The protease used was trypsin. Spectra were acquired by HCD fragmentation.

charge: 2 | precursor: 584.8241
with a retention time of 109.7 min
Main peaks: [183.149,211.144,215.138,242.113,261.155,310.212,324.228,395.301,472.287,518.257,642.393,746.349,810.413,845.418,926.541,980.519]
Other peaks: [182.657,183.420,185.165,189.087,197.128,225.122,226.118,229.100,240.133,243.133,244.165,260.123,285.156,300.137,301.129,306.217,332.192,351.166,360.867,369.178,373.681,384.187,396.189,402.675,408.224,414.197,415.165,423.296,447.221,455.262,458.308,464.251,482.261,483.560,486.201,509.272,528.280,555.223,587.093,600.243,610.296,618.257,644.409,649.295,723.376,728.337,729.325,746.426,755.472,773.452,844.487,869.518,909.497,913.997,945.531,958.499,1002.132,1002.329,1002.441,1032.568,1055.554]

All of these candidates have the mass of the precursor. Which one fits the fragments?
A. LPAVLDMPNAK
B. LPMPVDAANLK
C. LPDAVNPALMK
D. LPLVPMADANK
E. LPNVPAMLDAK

D; LPLVPMADANK.

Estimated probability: 0.99
Identified fragments: y7+ at 746.349 | b2+ at 211.144 | a2+ at 183.149 | b3+ at 324.228 | internal PLV at 310.212 | y8+ at 845.418 | a4+ at 395.301 | y2+ at 261.155 | y5+ at 518.257 | y9+ at 958.499 | internal PMAD at 415.165 | internal VP at 197.128 | b4+ at 423.296 | y7-NH3+ at 729.325 | y3+ at 332.192 | y10+ at 1055.554 | y6+ at 649.295 | y7-H2O+ at 728.337 | y4+ at 447.221 | internal PMADAN at 600.243 | y10++ at 528.280 | internal PMADA at 486.201 | y7++ at 373.681 | internal PMA at 300.137 | b3-H2O+ at 306.217 | internal PM at 229.100
Another precursor seems to contribute: ELGNIGIPVTR/2 at m/z 584.84, with b2+ at 243.133 | b4+ at 414.197 | y4+ at 472.287 | y6+ at 642.393 | y7+ at 755.472 | y8+ at 869.518 | y9+ at 926.541